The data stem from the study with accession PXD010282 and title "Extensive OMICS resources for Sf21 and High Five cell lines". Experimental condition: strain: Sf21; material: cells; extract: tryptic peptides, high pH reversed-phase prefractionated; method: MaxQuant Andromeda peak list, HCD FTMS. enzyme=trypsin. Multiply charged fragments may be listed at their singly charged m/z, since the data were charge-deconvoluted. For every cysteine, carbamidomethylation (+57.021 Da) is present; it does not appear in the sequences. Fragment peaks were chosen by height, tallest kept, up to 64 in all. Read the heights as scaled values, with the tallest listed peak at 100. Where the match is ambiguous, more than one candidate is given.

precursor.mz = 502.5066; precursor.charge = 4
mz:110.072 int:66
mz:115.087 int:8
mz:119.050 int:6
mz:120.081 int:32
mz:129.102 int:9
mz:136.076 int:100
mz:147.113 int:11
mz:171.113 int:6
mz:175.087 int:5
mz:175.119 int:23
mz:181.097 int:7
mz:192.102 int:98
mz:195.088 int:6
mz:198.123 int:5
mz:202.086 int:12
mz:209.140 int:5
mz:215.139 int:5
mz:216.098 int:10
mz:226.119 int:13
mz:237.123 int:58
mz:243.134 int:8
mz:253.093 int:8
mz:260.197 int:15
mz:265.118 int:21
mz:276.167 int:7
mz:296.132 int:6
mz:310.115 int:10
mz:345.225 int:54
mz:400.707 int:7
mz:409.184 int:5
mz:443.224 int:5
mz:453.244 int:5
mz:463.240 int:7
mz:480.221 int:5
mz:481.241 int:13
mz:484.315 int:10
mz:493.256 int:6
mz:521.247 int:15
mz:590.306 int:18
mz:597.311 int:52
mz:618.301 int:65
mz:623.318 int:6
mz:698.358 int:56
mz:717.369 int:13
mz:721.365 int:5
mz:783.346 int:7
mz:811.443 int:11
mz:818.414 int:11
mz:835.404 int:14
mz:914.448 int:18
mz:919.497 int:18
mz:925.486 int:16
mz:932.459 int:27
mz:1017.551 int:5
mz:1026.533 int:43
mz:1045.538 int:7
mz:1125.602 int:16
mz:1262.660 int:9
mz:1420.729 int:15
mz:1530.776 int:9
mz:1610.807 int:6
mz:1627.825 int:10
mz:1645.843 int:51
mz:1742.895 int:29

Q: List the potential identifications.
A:
1. YTPPQSAHVTNITHDGIR (0.99)

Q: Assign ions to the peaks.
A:
m/z 110.072: imm(H)
m/z 136.076: imm(Y)
m/z 171.113: internal-GI
m/z 175.119: y1
m/z 198.123: internal-PQ-CO
m/z 215.139: internal-IT
m/z 216.098: internal-QS
m/z 226.119: internal-PQ
m/z 237.123: a2
m/z 253.093: internal-HD
m/z 265.118: b2
m/z 310.115: internal-HDG
m/z 345.225: y3
m/z 443.224: y4-NH3
m/z 481.241: internal-PPQSA
m/z 521.247: internal-PQSAH
m/z 597.311: y5
m/z 618.301: internal-PPQSAH
m/z 623.318: y11-NH3^2
m/z 698.358: y6
m/z 811.443: y7
m/z 925.486: y8
m/z 1026.533: y9
m/z 1125.602: y10
m/z 1262.660: y11
m/z 1420.729: y13
m/z 1530.776: y14-H2O
m/z 1627.825: y15-H2O
m/z 1645.843: y15
m/z 1742.895: y16